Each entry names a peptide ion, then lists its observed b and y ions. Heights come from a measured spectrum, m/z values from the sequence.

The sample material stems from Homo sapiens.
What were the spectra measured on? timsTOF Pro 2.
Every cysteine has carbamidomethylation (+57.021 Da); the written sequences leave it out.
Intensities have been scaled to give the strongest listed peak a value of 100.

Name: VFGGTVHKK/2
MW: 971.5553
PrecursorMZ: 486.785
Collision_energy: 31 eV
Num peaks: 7
275.208 30 y2
361.187 100 b4
412.267 33 y3
612.383 12 y5
669.404 48 y6
726.426 15 y7
873.494 12 y8

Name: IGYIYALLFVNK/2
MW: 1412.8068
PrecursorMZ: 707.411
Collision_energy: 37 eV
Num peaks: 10
261.156 41 y2
334.176 100 b3
360.224 45 y3
507.293 30 y4
620.377 49 y5
681.361 39 b6
733.461 11 y6
804.498 47 y7
967.561 84 y8
1080.645 12 y9

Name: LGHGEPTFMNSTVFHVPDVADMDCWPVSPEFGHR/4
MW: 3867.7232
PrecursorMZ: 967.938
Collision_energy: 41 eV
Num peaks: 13
365.193 46 b4
494.236 37 b5
513.262 100 y9^2
591.289 45 b6
645.310 10 y5
742.363 59 y6
829.395 12 y7
928.464 34 y8
1025.516 28 y9
1069.012 11 b20^2
1126.526 12 b21^2
1176.020 22 y20^2
1329.575 21 b24^2